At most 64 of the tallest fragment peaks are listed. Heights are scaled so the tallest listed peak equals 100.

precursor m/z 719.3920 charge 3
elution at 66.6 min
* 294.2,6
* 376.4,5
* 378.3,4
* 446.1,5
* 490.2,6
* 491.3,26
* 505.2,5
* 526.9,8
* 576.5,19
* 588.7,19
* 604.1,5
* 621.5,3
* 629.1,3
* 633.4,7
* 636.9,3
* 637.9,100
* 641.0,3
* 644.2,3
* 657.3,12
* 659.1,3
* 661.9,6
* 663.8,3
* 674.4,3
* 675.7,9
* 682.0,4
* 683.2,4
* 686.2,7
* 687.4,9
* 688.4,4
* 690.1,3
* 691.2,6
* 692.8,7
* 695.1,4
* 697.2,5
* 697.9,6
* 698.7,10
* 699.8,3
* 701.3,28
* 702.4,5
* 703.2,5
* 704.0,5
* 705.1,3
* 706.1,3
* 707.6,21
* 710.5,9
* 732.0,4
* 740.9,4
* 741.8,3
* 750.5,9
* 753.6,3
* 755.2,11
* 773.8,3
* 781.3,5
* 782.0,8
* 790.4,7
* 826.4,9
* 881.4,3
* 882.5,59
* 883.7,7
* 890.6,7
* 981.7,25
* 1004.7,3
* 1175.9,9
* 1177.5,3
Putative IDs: {"(tmt)-ANELPQPPVPEPANAGK(ac)R": "90%"}
Mods: a TMT 6/10/11-plex tag on the N-terminus and acetylation on K17; Monoisotopic mass: 2155.1589 Da; Matched intensity: 49%; Bond coverage: 4 of 17; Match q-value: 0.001; Taxon: Homo sapiens; Precursor neutral mass: 2155.154 Da
Marked peaks: 755.2 y7 | 981.7 y9 | 491.3 y9(2+) | 637.9 y12(2+) | 657.3 b4 | 882.5 b6 | 1175.9 b9 | 588.7 b9(2+) | 701.3 b11(2+) | 883.7 b6 iso1

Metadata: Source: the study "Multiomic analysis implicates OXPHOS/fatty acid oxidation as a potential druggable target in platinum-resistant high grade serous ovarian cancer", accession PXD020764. The material is from Homo sapiens. Recorded for this sample: material: cells; health: high grade serous ovarian cancer; extract: acetyl-lysine peptide enrichment (acetylome); multiplexed conditions: cell line pairs (platinum-sensitive and resistant), carboplatin 8 h, 24 h or vehicle, plus bridge channel. The protease here was trypsin. Note that the data were acquired on Orbitrap Fusion with CID fragmentation. Fragment tolerance: 0.5 m/z.